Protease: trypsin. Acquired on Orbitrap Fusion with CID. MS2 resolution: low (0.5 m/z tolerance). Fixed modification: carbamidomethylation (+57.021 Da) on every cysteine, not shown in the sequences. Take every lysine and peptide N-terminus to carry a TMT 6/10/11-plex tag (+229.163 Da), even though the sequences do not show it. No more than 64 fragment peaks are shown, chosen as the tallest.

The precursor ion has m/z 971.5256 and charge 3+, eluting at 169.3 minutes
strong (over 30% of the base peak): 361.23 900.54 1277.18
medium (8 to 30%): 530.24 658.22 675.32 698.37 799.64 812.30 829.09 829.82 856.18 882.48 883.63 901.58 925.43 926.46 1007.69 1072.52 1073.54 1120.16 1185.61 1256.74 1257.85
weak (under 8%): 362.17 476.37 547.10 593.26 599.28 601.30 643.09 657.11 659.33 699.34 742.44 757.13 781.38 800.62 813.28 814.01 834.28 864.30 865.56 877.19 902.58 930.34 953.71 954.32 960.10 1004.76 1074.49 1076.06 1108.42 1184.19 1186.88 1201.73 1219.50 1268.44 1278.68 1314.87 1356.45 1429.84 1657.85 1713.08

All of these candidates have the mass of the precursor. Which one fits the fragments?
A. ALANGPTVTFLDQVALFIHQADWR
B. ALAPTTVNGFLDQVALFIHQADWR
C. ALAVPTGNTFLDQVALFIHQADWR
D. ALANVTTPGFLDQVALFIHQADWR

D, peptide ALANVTTPGFLDQVALFIHQADWR. Totals of matched b and y ions: 21 for A, 20 for B, 20 for C and 23 for D.

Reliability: 0.99
Interpreted peaks: 361.23 is y2; 476.37 is y3; 675.32 is y5; 812.30 is y6; 925.43 is y7; 1072.52 is y8; 1185.61 is y9; 593.26 is y9(2+); 1256.74 is y10; 742.44 is y12(2+); 599.28 is b4; 698.37 is b5; 900.54 is b7; 1201.73 is b10; 1314.87 is b11; 1429.84 is b12; 829.09 is b14(2+); 1277.18 is b22(2+); 530.24 is y4-NH3; 781.38 is b6-H2O; 882.48 is b7-H2O; 658.22 is y5-NH3 or b11(2+); 799.64 is b6 or y13(2+); 362.17 is y2 isotope; 699.34 is b5 isotope; 813.28 is y6 isotope; 883.63 is b7-H2O isotope; 901.58 is b7 isotope; 1073.54 is y8 isotope; 1257.85 is y10 isotope